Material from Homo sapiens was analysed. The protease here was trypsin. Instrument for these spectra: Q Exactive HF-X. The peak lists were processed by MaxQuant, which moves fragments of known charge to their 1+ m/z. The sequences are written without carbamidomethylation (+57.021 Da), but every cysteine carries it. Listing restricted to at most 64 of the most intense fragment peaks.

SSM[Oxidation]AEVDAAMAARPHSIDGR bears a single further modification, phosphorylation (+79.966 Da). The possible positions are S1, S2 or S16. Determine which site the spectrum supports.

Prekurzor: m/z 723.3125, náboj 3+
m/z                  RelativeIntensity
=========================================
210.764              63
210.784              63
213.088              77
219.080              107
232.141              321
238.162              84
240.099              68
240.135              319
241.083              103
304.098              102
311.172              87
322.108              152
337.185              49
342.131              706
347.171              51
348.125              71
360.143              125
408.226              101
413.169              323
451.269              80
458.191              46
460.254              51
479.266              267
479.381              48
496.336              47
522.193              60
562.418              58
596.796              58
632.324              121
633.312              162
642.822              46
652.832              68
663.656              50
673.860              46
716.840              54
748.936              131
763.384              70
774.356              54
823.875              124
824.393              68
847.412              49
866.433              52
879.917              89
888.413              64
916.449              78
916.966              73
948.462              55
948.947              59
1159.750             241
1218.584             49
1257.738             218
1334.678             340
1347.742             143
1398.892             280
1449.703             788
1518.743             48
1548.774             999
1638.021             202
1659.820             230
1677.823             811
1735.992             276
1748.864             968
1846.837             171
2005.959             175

The site is S16, and the peptide is written SSM[Oxidation]AEVDAAMAARPHS[Phospho]IDGR. Ion evidence (b3 at 322.108, y15^2 at 823.875 and y17 at 1846.837) fits S16, not S2. Localization to S16 is in line with b3 at 322.108, y15^2 at 823.875 and y17 at 1846.837; localization to S1 is not.

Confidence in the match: almost certain, 99%
Peaks accounted for:
219.08 → internal M[Oxidation]A
232.14 → y2
304.10 → b3-H2O
322.11 → b3
347.17 → y3
348.13 → internal M[Oxidation]AE
458.19 → b5-CH4SO
460.25 → y4
522.19 → b5
596.80 → y11-H3PO4^2
632.32 → y12-H3PO4^2
716.84 → y13^2
763.38 → y7-H3PO4
774.36 → y14^2
823.88 → y15^2
888.41 → y16^2
948.46 → y18-H3PO4^2
1334.68 → y13-H3PO4
1449.70 → y14-H3PO4
1548.77 → y15-H3PO4
1677.82 → y16-H3PO4
1748.86 → y17-H3PO4
1846.84 → y17